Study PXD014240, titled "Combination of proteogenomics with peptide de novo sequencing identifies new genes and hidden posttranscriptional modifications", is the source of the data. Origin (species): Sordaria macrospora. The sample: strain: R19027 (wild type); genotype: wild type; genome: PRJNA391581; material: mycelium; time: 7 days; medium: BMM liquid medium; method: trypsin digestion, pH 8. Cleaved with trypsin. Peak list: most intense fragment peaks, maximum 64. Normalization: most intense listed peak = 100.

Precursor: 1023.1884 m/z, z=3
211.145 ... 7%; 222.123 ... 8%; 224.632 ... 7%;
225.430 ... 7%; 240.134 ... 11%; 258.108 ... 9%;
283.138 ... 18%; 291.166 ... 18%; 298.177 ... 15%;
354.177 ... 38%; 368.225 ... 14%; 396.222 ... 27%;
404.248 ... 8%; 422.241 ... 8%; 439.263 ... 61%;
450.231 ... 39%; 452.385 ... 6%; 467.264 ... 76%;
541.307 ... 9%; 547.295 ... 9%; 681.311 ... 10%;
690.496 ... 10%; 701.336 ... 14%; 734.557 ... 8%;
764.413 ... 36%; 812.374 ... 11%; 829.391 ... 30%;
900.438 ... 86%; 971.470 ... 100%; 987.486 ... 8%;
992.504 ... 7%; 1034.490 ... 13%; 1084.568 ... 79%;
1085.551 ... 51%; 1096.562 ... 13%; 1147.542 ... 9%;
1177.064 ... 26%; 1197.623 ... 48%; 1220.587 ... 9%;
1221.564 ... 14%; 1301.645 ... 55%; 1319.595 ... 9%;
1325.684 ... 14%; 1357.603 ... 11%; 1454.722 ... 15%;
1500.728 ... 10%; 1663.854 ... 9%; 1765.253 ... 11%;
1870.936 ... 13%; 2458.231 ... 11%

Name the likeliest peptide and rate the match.
APANLPSIFNATSTDIEQLLAAQC[+57.0215]HIGSK (99%)

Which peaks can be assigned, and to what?
291.166	y3
404.248	y4
541.307	y5
701.336	y6
829.391	y7
900.438	y8
971.470	y9
1084.568	y10
1325.684	y12
1454.722	y13
240.134	b3
354.177	b4
467.264	b5
1096.562	b11
1197.623	b12
1500.728	b15
1870.936	b18
812.374	y7-NH3
222.123	b3-H2O
450.231	b5-NH3
547.295	b6-NH3
439.263	a5
211.145	int. LP
258.108	int. EQ
283.138	int. PAN
298.177	int. LPS
396.222	int. PANL